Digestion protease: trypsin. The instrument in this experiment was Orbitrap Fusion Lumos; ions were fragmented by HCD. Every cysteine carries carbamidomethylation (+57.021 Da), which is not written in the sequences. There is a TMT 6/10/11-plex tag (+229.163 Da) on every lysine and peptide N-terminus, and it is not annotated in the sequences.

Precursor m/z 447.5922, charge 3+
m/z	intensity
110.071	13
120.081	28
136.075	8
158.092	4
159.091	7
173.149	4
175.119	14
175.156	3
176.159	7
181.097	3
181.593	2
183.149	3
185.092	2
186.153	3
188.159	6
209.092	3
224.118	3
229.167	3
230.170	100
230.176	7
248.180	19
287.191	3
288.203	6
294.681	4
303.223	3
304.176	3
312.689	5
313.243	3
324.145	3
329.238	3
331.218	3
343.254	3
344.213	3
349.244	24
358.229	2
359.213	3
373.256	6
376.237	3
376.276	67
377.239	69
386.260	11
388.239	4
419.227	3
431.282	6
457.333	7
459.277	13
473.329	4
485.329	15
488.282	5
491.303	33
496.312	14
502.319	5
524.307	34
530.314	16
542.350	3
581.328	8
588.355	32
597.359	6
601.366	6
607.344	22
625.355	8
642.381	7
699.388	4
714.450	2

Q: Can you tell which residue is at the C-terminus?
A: Lysine, symbol K.

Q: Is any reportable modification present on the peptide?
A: No modifications to list.

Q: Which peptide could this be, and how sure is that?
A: FFTQPDK
Confidence in the match: fairly high

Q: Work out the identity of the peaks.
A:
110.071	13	n/a
120.081	28	immonium F
136.075	8	n/a
158.092	4	n/a
159.091	7	n/a
173.149	4	n/a
175.119	14	n/a
175.156	3	n/a
176.159	7	n/a
181.097	3	n/a
181.593	2	n/a
183.149	3	n/a
185.092	2	n/a
186.153	3	n/a
188.159	6	n/a
209.092	3	n/a
224.118	3	n/a
229.167	3	n/a
230.170	100	whole tag
230.176	7	n/a
248.180	19	n/a
287.191	3	n/a
288.203	6	n/a
294.681	4	y3^2+
303.223	3	n/a
304.176	3	n/a
312.689	5	n/a
313.243	3	n/a
324.145	3	n/a
329.238	3	n/a
331.218	3	n/a
343.254	3	n/a
344.213	3	n/a
349.244	24	a1
358.229	2	n/a
359.213	3	n/a
373.256	6	n/a
376.237	3	n/a
376.276	67	y1
377.239	69	b1
386.260	11	n/a
388.239	4	n/a
419.227	3	n/a
431.282	6	n/a
457.333	7	n/a
459.277	13	n/a
473.329	4	n/a
485.329	15	n/a
488.282	5	n/a
491.303	33	y2
496.312	14	a2
502.319	5	n/a
524.307	34	b2
530.314	16	n/a
542.350	3	n/a
581.328	8	n/a
588.355	32	y3
597.359	6	a3
601.366	6	n/a
607.344	22	b3-18
625.355	8	b3
642.381	7	n/a
699.388	4	y4-17
714.450	2	n/a
Probably co-isolated: TGAAPIIDVVR, charge 3, m/z 447.61; its peaks: y1 175.119, y3 373.256, b2 388.239, b3 459.277, y4 488.282, b4 530.314, y5 601.366, y6 714.450